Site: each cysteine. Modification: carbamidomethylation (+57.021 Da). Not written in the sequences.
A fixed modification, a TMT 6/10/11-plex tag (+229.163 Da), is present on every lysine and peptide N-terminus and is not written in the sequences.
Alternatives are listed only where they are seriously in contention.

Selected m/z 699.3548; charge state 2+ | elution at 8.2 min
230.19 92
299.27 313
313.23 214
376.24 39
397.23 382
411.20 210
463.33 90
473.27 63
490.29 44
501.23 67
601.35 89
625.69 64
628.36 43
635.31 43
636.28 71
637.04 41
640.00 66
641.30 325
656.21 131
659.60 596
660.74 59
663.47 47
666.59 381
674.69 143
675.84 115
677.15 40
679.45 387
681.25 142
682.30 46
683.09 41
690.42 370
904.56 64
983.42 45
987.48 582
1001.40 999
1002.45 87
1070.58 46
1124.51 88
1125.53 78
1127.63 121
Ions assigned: 376.24 (y1), 490.29 (y2), 904.56 (y6), 1001.40 (y7), 501.23 (y7++), 397.23 (b1), 473.27 (y2-NH3), 601.35 (y3-H2O), 983.42 (y7-H2O), 681.25 (b5-H3PO4), 690.42 (precursor-H2O++), 682.30 (b5-H3PO4 isotope), 1002.45 (y7 isotope)
Best candidate: S(ph)PPSTENK 99%
Chemical formula: C51[13C]8H99N12[15N]2O22P
Bond coverage: 4 of 7
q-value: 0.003

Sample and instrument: The specimen is from Homo sapiens. The sample: strain: HEK293T; material: cells; extract: phosphopeptide enrichment (Fe-NTA); fraction: 4. Proteins were proteolysed with trypsin. For these measurements the instrument was Orbitrap Fusion Lumos and fragmentation was done by CID. MS2 resolution: low (0.5 m/z tolerance).